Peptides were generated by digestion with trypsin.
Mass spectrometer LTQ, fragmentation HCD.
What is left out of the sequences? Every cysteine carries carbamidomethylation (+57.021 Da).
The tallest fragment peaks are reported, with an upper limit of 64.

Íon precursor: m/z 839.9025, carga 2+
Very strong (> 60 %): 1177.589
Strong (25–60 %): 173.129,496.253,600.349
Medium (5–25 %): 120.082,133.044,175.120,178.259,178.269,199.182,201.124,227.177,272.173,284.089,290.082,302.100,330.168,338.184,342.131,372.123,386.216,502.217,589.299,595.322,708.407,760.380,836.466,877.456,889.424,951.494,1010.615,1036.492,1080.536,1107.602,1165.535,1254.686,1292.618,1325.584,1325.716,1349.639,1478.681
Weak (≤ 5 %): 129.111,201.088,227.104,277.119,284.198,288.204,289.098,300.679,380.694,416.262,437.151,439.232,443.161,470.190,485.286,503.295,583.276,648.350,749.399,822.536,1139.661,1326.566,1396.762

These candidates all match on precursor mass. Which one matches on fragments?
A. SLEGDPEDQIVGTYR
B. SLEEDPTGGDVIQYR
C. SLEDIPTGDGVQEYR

Answer: A
Ion types: b and y; matched: 17 for A, 6 for B and 6 for C.

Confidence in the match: 0.99
Fragment assignments:
173.129 a2
175.120 y1
201.124 b2
227.104 int. PE
284.089 int. EGD-H2O
302.100 int. EGD
330.168 b3
338.184 y2
342.131 int. DPE
439.232 y3
470.190 int. PEDQ
496.253 y4
502.217 b5
583.276 int. PEDQI
589.299 y10++
595.322 y5
708.407 y6
836.466 y7
951.494 y8
1080.536 y9
1165.535 b11-H2O
1177.589 y10
1292.618 y11
1349.639 y12
1478.681 y13
Likely interfering peptide: IIASQCTQCGACEFECPSGAIR, 3+, precursor 839.03. Ions: b2 227.177, y2 288.204, y4 416.262, y5 503.295, y6 600.349, y7 760.380, y8 889.424, y9 1036.492